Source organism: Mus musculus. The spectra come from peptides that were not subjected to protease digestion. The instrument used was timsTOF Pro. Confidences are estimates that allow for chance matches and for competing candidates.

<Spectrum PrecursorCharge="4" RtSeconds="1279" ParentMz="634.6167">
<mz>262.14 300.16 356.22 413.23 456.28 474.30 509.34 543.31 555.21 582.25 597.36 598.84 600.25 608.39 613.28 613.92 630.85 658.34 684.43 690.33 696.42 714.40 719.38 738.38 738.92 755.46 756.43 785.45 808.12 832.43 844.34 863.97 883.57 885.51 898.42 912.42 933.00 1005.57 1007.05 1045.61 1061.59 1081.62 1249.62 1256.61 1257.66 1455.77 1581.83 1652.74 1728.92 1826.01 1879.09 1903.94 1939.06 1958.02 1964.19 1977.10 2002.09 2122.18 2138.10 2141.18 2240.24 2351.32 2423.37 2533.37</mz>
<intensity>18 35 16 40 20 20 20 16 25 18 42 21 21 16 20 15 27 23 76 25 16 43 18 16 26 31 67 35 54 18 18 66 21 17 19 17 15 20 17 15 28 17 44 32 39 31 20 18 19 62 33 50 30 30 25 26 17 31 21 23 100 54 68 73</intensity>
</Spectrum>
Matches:
1. LAIVEALVGKDMANQVKAPLVLKD [good, 90%]
Chemical formula: C114H199N29O33S
Theoretical neutral mass: 2534.4506 Da
Share of listed intensity explained: 29%
Bond coverage: 11 of 23
From protein: Parkinson disease protein 7 homolog (Park7, Q99LX0)
Residues: 166-189
Organism: Mus musculus
Neutral mass: 2534.438 Da
Residues whose order the peaks leave open: I3-E5, G9-V16, P19-L20, V21-L22, K23-D24
Fragment annotation: y6 684.43, y16++ 863.97, y17 1826.01, y22 2351.32, y23+++ 808.12, b6 597.36, y20-NH3 2122.18, y7 755.46, y18 1939.06, y20-NH3++ 1061.59, y8 883.57, y19++ 1005.57, y4 474.30, y4-H2O 456.28, y2 262.14